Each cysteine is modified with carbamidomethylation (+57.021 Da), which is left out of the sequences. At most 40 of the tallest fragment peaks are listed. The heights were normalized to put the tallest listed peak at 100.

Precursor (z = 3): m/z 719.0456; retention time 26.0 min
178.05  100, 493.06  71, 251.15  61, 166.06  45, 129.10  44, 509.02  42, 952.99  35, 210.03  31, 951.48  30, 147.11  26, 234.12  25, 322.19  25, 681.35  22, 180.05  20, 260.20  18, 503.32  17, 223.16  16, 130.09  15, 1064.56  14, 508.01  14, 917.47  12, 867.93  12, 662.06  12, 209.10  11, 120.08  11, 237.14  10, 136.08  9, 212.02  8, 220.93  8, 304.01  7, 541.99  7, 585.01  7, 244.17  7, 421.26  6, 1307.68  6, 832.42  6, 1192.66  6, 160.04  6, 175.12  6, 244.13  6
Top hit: IHAVANNQDKLGFEDGSVLK (very strong)
Molecular formula: C94H151N27O31; Calculated mass: 2154.1069 Da; Bonds covered: 12 of 19; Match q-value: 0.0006; Protein match: Ubiquitin carboxyl-terminal hydrolase isozyme L1 (UCHL1, P09936); Protein positions: 96-115; Organism: Homo sapiens; Neutral mass: 2154.115 Da; Cleavage: one end was not made by the enzyme
Marked peaks: imm(F) = 120.08, y1-H2O+ = 129.10, y1-NH3+ = 130.09, y1+ = 147.11, a2+ = 223.16, int. GSV = 244.13, b2+ = 251.15, y2+ = 260.20, b3+ = 322.19, b4+ = 421.26, y5+ = 503.32, y19+++ = 681.35, y15++ = 832.42, y16++ = 867.93, y17++ = 917.47, y9+ = 951.48, y18++ = 952.99, y10+ = 1064.56, y11+ = 1192.66, y12+ = 1307.68

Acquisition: This one is from Homo sapiens. Digested with trypsin. Setup: Q Exactive HF, HCD.